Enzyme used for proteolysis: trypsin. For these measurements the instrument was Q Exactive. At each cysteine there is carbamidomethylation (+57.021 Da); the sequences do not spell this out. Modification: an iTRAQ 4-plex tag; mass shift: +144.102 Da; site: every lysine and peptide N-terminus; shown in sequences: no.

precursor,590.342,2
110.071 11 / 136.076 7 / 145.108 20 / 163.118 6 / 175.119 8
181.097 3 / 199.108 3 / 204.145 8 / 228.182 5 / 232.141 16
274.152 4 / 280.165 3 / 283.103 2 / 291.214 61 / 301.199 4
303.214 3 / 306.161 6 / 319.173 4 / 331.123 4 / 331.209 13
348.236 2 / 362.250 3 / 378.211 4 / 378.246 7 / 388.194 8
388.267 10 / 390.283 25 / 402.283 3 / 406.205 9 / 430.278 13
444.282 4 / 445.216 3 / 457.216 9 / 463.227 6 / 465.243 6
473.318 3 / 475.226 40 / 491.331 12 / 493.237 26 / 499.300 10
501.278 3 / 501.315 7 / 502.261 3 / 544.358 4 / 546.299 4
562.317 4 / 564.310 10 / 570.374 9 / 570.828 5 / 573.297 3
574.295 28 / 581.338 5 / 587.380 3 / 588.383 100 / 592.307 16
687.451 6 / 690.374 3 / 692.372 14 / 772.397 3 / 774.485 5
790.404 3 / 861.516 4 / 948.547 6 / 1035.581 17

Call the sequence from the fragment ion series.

Neutral precursor mass: 1178.669 Da, from m/z 590.342 at charge 2+.

y ladder (C-terminus first), start = water + proton (19.018):
y1 291.214: +272.196 = K(+144.10)
y2 390.283: +99.069 = V
y3 491.331: +101.048 = T
y4 588.383: +97.052 = P
y5 687.451: +99.068 = V
y6 774.485: +87.034 = S
y7 861.516: +87.031 = S
y8 948.547: +87.031 = S
Subtracting the last y ion from MH+: 231.13 = S with the terminal +144.10

b fragments, read from the N-terminus, starting with one proton (1.007):
b1 232.141: +231.134 = S with the terminal +144.10
b2 319.173: +87.032 = S
b3 406.205: +87.032 = S
b4 493.237: +87.032 = S
b5 592.307: +99.070 = V
b7 790.404: +198.097 = a mass that would fit P + T
Delta mass, final b ion to full peptide (MH+ minus water): 371.26 = a mass that would fit K(+144.10) + V

The peptide that matches is SSSSVPTVK, with a calculated mass of 1178.675 Da.

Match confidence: 0.99
Annotated peaks:
* 291.214 = y1 +K
* 390.283 = y2 +V
* 491.331 = y3 +T
* 588.383 = y4 +P
* 687.451 = y5 +V
* 774.485 = y6 +S
* 861.516 = y7 +S
* 948.547 = y8 +S
* 232.141 = b1 +S
* 319.173 = b2 +S
* 406.205 = b3 +S
* 493.237 = b4 +S
* 592.307 = b5 +V
* 790.404 = b7 +PT
* 473.318 = y3-H2O
* 570.374 = y4-H2O
* 388.194 = b3-H2O
* 475.226 = b4-H2O
* 574.295 = b5-H2O
* 772.397 = b7-H2O
* 204.145 = a1
* 378.211 = a3
* 465.243 = a4
* 564.310 = a5
* 581.338 = prec-H2O(2+)
* 181.097 = int PT-H2O
* 199.108 = int PT
* 145.108 = cleaved tag